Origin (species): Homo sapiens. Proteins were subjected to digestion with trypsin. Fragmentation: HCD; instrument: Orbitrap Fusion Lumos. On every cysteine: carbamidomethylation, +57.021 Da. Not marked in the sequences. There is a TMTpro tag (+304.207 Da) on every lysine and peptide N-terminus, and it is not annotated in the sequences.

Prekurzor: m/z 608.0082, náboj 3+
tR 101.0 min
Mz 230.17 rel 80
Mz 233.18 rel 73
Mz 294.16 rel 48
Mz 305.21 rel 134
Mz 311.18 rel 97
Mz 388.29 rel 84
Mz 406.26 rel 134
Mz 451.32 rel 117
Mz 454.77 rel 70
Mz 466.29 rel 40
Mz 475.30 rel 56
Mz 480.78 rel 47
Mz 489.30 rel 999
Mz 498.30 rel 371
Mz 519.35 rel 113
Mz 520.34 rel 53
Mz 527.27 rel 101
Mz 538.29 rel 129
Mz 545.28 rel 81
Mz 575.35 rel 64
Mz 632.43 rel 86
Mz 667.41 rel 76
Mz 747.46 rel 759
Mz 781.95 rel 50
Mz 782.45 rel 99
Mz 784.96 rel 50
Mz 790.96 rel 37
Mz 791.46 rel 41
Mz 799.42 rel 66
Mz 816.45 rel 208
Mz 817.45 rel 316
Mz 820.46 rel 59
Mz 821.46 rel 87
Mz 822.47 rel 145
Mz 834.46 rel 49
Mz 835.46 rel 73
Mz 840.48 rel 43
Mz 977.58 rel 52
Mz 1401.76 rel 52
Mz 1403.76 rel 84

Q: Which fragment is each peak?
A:
- y6-H3PO4(2+), 489.30
- b4, 747.46
- whole tag, 305.21
- b1, 406.26
- y6(2+), 538.29
- y1, 451.32
- b2, 519.35
- int. PGR, 311.18
- b3, 632.43
- y3-H3PO4, 667.41
- prec-H3PO4(3+), 575.35
- y2-H3PO4, 520.34
- y6-H3PO4, 977.58

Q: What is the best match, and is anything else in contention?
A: TLLDPGRFS[+79.9663]K
Conf.: near certain, 99%